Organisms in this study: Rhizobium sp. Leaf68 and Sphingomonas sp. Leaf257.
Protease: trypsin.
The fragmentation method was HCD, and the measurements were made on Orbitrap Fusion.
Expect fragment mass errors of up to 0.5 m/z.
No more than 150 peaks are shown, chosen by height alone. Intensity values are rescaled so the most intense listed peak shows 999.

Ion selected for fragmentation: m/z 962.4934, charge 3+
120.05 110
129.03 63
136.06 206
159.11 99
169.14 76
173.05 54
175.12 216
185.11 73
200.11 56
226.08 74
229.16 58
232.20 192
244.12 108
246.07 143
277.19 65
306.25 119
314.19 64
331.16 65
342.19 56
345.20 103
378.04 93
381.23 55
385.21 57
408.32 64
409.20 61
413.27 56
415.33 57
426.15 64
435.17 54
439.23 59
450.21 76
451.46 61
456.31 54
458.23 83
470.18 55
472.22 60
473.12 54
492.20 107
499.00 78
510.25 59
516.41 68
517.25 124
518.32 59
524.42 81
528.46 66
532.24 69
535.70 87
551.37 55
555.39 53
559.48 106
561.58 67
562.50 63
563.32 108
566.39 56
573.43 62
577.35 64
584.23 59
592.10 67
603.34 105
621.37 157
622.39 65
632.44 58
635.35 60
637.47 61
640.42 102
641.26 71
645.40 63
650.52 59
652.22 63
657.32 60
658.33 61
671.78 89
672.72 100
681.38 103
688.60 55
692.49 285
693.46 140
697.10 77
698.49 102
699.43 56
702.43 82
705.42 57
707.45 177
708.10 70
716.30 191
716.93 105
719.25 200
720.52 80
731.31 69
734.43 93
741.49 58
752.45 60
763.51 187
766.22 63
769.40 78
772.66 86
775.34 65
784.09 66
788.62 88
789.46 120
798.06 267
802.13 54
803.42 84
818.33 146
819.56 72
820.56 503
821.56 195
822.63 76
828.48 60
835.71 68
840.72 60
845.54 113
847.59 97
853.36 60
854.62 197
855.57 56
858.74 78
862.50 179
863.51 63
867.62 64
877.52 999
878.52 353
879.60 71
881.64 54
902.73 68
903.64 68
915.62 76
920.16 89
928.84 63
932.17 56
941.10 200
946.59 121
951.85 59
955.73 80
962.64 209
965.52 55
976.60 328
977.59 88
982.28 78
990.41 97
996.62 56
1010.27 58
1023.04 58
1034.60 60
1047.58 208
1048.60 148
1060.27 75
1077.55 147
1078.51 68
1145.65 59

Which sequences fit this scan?
GPAATDAIREYQSAYLMAVGGAAYLVAR
Probability correct: 99%

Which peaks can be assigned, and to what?
immonium Y: 136.06
y1: 175.12
b3: 226.08
y2: 246.07
y3: 345.20
y4: 458.23
y11 2+: 524.42
b7: 584.23
y5-H2O: 603.34
y5: 621.37
y5 iso1: 622.39
y6: 692.49
y6 iso1: 693.46
b14-H2O 2+: 707.45
b14 2+: 716.30
y7: 763.51
b15 2+ or y16-H2O 2+: 798.06
y8-NH3: 803.42
y8: 820.56
y8 iso1: 821.56
b16-H2O 2+: 845.54
b16 2+: 854.62
y9: 877.52
y9 iso1: 878.52
b17 2+: 920.16
b18-H2O 2+: 946.59
b10-NH3: 965.52
y10: 976.60
y10 iso1: 977.59
y11: 1047.58
y11 iso1: 1048.60
b11: 1145.65